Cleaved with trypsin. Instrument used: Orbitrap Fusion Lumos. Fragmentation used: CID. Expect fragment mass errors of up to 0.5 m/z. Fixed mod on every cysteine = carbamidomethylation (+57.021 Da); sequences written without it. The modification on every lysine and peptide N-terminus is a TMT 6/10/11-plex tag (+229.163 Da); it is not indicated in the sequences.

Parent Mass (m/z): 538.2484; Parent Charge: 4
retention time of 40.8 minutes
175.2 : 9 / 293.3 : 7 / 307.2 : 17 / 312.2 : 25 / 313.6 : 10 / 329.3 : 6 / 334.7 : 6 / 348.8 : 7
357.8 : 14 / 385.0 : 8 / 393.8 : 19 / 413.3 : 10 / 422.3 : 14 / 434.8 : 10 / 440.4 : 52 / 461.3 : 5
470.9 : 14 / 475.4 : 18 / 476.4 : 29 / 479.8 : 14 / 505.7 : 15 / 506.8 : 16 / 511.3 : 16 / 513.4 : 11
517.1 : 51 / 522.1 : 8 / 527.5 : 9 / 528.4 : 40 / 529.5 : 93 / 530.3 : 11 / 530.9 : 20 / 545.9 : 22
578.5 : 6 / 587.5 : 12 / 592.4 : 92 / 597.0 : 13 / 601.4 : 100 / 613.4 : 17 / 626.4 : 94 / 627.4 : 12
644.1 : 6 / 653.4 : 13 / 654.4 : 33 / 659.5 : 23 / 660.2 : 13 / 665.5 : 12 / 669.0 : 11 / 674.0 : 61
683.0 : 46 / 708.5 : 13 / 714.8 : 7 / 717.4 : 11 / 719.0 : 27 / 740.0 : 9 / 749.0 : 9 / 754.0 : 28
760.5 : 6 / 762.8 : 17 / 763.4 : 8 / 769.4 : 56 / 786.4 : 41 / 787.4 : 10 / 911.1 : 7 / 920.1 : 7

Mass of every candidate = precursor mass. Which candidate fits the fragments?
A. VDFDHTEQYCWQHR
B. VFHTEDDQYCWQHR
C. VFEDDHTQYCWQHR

Option B: VFHTEDDQYCWQHR. Tally of matched b and y ions: 17 for A, 27 for B and 16 for C.

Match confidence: 0.99
What each peak is: 175.2 (y1+), 312.2 (y2+), 440.4 (y3+), 626.4 (y4+), 786.4 (y5+), 393.8 (y5++), 475.4 (y6++), 597.0 (y8++), 654.4 (y9++), 719.0 (y10++), 769.4 (y11++), 329.3 (b1+), 476.4 (b2+), 613.4 (b3+), 307.2 (b3++), 357.8 (b4++), 601.4 (b8++), 683.0 (b9++), 762.8 (b10++), 920.1 (b12++), 760.5 (y11-H2O++), 528.4 (b7-H2O++), 592.4 (b8-H2O++), 674.0 (b9-H2O++), 754.0 (b10-H2O++), 911.1 (b12-H2O++), 422.3 (y3-H2O+ or b5++), 479.8 (b6++ or y10+++), 627.4 (y4+ M+1), 787.4 (y5+ M+1)